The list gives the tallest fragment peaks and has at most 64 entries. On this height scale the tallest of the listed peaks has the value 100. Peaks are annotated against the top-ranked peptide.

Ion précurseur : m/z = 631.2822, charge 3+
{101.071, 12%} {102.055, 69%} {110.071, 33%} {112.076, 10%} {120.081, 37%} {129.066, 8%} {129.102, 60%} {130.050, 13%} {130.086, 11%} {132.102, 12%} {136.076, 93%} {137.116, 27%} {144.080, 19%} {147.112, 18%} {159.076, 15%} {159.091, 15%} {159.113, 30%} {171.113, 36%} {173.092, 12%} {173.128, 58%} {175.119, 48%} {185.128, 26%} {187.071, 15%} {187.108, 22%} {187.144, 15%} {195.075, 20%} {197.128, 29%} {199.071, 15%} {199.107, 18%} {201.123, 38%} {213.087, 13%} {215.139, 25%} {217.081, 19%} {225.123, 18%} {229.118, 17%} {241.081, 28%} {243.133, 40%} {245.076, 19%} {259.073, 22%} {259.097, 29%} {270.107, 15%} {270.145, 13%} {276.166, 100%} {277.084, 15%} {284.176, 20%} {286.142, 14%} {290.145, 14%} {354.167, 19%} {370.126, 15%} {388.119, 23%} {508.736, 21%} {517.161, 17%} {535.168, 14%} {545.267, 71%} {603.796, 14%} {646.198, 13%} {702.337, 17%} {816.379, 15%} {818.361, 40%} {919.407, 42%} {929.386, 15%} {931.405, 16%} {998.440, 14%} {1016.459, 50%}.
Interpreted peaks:
* 175.119 = y1
* 276.166 = y2
* 545.267 = y5
* 818.361 = y8
* 919.407 = y9
* 1016.459 = y10
* 508.736 = y10++
* 277.084 = b2
* 535.168 = b4
* 998.440 = y10-H2O
* 213.087 = b2-CH4SO
* 259.073 = b2-H2O
* 388.119 = b3-H2O
* 517.161 = b4-H2O
* 646.198 = b5-H2O
* 102.055 = a1
* 270.107 = internal PGD
Candidate: EM[Oxidation]EEELVPTGSEPGDTR
Match confidence: confident
Mods: oxidation on M2 | Monoisotopic mass: 1890.8153 Da | Precursor mass error: +5.0 ppm | Explained intensity: 35% | Protein: 182 kDa tankyrase-1-binding protein (TNKS1BP1, Q9C0C2) | Position in protein: 19-35 | Organism: Homo sapiens

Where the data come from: organism=Homo sapiens. Recorded for this sample: material: breast tumour tissue (FFPE) spiked with super-SILAC mix. Digestion of the proteins employed trypsin. The experiment used HCD for fragmentation.